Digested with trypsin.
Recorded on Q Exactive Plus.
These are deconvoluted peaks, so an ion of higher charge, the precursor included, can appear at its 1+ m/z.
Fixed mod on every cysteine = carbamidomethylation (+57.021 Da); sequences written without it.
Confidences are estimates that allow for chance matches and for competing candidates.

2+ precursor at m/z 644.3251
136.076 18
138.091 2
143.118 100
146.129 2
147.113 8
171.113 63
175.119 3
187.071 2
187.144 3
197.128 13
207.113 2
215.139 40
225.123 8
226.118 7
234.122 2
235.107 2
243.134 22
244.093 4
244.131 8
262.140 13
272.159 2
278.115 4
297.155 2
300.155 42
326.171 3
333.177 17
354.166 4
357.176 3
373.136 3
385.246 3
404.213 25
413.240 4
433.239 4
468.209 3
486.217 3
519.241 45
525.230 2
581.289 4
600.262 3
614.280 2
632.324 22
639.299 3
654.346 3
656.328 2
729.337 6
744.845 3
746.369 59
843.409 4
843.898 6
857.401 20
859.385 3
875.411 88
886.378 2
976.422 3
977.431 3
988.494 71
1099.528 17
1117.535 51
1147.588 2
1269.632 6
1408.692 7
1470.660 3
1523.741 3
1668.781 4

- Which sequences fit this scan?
  GIELENIDAADK
Certainty: 99%
Competing matches: none close

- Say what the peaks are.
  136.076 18 unknown
138.091 2 unknown
143.118 100 a2
146.129 2 unknown
147.113 8 y1
171.113 63 b2
175.119 3 unknown
187.071 2 internal DA
187.144 3 unknown
197.128 13 unknown
207.113 2 unknown
215.139 40 internal IE-CO
225.123 8 internal IE-H2O
226.118 7 unknown
234.122 2 unknown
235.107 2 unknown
243.134 22 internal IE
244.093 4 internal EN
244.131 8 y2-H2O
262.140 13 y2
272.159 2 a3
278.115 4 unknown
297.155 2 unknown
300.155 42 b3
326.171 3 unknown
333.177 17 y3
354.166 4 unknown
357.176 3 internal LEN
373.136 3 internal DAAD
385.246 3 a4
404.213 25 y4
413.240 4 b4
433.239 4 unknown
468.209 3 unknown
486.217 3 internal ELEN
519.241 45 y5
525.230 2 unknown
581.289 4 unknown
600.262 3 unknown
614.280 2 unknown
632.324 22 y6
639.299 3 b6-NH3
654.346 3 unknown
656.328 2 b6
729.337 6 y7-NH3
744.845 3 unknown
746.369 59 y7
843.409 4 unknown
843.898 6 unknown
857.401 20 y8-H2O
859.385 3 unknown
875.411 88 y8
886.378 2 unknown
976.422 3 unknown
977.431 3 unknown
988.494 71 y9
1099.528 17 y10-H2O
1117.535 51 y10
1147.588 2 unknown
1269.632 6 unknown
1408.692 7 unknown
1470.660 3 unknown
1523.741 3 unknown
1668.781 4 unknown